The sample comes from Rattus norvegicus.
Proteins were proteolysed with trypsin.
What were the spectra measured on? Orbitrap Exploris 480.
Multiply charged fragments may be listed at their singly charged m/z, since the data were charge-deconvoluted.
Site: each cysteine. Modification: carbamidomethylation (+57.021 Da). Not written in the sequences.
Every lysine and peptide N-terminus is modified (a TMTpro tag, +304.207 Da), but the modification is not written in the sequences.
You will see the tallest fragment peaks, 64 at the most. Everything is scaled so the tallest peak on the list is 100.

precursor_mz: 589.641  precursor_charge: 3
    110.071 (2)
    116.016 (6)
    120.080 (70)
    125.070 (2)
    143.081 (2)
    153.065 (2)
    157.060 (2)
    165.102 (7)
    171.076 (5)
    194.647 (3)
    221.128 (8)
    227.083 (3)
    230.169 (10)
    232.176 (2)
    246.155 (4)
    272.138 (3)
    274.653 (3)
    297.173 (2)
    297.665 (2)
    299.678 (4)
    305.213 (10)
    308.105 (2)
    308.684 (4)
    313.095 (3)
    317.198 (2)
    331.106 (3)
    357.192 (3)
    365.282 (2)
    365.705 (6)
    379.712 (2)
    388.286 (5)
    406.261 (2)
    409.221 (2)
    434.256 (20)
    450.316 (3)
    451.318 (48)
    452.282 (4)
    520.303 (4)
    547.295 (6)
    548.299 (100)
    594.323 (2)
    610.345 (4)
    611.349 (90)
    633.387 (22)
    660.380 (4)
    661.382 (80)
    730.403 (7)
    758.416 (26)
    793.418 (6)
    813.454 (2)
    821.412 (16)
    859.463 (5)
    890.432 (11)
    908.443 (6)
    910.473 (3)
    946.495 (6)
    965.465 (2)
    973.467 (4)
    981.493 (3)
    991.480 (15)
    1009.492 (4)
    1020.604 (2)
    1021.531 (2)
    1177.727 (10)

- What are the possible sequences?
  ENLCSTFCK
Confidence: 99%

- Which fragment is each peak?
  548.299: b2
611.349: y2
661.382: b3
120.080: immonium F
451.318: y1
758.416: y3
633.387: a3
434.256: b1
821.412: b4
991.480: b6-H2O
890.432: b5-H2O
305.213: intact tag
793.418: a4
946.495: y5
908.443: b5
859.463: y4
520.303: a2
1009.492: b6
981.493: a6
297.665: y2-NH3++
406.261: a1
308.105: int. FC
594.323: y2-NH3
379.712: y3++